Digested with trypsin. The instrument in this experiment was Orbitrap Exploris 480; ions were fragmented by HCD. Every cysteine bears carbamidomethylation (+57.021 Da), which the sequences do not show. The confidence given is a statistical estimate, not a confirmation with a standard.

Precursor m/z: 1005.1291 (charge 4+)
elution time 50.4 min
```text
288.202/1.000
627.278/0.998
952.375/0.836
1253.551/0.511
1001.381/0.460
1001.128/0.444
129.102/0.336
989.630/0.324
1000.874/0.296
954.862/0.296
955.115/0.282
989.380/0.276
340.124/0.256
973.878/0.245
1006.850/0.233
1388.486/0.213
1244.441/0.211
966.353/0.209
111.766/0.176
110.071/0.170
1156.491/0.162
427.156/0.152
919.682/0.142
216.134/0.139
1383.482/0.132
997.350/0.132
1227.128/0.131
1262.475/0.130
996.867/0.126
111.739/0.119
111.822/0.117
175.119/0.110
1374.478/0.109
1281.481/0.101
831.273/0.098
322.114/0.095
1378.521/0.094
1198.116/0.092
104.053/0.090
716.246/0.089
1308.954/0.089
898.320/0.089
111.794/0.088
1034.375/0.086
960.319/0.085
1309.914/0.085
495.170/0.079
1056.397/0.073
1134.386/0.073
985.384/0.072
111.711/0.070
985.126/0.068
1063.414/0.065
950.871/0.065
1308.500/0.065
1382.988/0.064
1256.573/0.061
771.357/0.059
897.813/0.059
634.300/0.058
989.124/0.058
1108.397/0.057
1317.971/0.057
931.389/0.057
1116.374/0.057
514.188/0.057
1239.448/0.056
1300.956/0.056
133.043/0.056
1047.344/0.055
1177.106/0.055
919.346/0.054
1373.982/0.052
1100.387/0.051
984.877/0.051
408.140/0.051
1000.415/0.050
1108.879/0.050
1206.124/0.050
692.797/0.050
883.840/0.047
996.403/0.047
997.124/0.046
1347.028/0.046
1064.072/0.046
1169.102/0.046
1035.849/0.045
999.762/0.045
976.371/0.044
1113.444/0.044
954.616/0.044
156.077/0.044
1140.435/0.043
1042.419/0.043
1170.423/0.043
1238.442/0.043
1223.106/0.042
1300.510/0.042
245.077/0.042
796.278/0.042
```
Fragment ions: 175.119 (y1), 288.202 (y2), 634.300 (y5), 771.357 (y6), 931.389 (y7), 1156.491 (y9), 1253.551 (y10), 627.278 (y10++), 692.797 (y11++), 1378.521 (y22++), 919.346 (y22+++), 954.616 (y32++++), 340.124 (b3), 427.156 (b4), 514.188 (b5), 716.246 (b7), 831.273 (b8), 960.319 (b9), 1047.344 (b10), 1134.386 (b11), 1262.475 (b12), 897.813 (b16++), 1034.375 (b18++), 1382.988 (b24++), 1042.419 (y8-NH3), 322.114 (b3-H2O), 1116.374 (b11-H2O), 1308.954 (b23-NH3++), 1373.982 (b24-H2O++), 1374.478 (b24-NH3++), 989.124 (precursor-CH4SO++++), 1000.874 (precursor-NH3++++), 104.053 (immonium M), 110.071 (immonium H), 133.043 (immonium C(cam)), 898.320 (b16++ iso1), 919.682 (y22+++ iso1), 1001.128 (precursor-NH3++++ iso1), 1001.381 (precursor-NH3++++ iso2), 1383.482 (b24++ iso1)
Candidates:
1) SDHSSSDDESSKPCCDLCM[Oxidation]CTASMPPQCHCADIR (prob. 0.85)
2) SDHSSSDDESSKPCCDLCMCTASM[Oxidation]PPQCHCADIR (prob. 0.10)
Mods: oxidation on M19
Formula: C152H241N49O63S8
Bonds covered: 20 of 33
Precursor neutral mass: 4016.487 Da
Stretches of unproven order: S1-D2, S6-D7, P13-D16, L17-C18, M19-S23, P26-Q27, C30-D32